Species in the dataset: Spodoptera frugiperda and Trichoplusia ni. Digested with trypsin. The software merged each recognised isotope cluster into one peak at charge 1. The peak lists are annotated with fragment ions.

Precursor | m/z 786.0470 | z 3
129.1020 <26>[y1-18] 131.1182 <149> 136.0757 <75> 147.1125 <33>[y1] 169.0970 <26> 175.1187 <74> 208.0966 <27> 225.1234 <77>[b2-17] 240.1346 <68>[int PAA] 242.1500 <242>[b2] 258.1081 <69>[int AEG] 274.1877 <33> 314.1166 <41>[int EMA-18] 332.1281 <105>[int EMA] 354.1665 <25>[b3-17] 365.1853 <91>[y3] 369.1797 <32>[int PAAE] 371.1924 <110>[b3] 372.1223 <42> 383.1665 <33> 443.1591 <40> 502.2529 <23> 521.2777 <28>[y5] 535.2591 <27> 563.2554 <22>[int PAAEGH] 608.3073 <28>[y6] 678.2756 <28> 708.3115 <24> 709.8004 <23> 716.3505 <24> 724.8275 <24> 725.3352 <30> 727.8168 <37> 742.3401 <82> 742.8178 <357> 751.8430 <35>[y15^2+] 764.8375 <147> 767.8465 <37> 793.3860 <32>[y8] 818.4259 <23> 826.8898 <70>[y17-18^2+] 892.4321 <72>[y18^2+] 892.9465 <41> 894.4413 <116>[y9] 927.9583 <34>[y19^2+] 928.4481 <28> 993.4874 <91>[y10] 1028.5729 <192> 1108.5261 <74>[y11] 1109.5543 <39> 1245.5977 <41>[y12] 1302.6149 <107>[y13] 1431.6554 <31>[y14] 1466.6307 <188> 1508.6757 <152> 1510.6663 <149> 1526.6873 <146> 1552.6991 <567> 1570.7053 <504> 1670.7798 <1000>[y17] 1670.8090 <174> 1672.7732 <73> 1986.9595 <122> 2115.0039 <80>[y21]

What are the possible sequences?
1. LQEMALPAAEGHDVTNASGVSMK (prob. 99%)